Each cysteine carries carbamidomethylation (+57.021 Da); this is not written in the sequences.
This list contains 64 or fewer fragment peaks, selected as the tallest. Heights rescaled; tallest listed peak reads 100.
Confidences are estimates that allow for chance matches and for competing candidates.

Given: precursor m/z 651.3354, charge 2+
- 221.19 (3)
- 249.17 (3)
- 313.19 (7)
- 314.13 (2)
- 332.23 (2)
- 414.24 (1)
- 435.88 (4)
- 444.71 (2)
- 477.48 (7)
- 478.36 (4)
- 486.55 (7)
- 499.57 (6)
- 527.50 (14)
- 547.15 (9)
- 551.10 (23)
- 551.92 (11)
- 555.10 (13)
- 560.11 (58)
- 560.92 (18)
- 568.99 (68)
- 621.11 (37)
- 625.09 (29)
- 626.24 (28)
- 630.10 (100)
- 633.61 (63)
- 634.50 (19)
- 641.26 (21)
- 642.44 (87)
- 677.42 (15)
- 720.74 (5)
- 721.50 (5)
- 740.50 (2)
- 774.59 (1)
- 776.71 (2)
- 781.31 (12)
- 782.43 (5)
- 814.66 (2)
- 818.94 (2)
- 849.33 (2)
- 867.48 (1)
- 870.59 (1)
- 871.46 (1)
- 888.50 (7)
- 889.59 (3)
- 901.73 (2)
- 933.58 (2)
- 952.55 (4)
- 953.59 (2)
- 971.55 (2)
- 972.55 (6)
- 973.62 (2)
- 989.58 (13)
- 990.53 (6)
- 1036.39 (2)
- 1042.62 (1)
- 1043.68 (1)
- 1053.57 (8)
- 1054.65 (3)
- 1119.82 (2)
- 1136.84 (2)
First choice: FTTK(+43.01)RPNTFF - very likely
Modifications: carbamylation on K4 | Calculated mass: 1300.6564 Da | Backbone bonds with an ion: 6 of 9 | Measured neutral mass: 1300.656 Da | Order taken from the database: F1-T2, P6-N7
Fragment assignments:
a2: 221.19
b2: 249.17
y2: 313.19
b3-H2O: 332.23
y3: 414.24
b7++: 444.71
y8++: 527.50
b9++ or y9-H2O++: 568.99
precursor-H2O++: 642.44
b5: 677.42
y6: 781.31
y6 isotope: 782.43
b7: 888.50
b7 isotope: 889.59
y7: 952.55
y7 isotope: 953.59
b8-H2O: 971.55
b8-NH3: 972.55
b8-NH3 isotope: 973.62
b8: 989.58
b8 isotope: 990.53
y8: 1053.57
y8 isotope: 1054.65

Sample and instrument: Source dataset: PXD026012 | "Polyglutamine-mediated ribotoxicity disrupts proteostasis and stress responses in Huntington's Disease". Species in the dataset: Homo sapiens and Mus musculus. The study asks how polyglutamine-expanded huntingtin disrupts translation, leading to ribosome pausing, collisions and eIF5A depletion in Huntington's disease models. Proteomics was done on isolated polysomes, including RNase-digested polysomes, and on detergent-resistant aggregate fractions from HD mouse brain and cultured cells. The digest was prepared with trypsin. The fragment scans are low resolution (about ±0.5 m/z).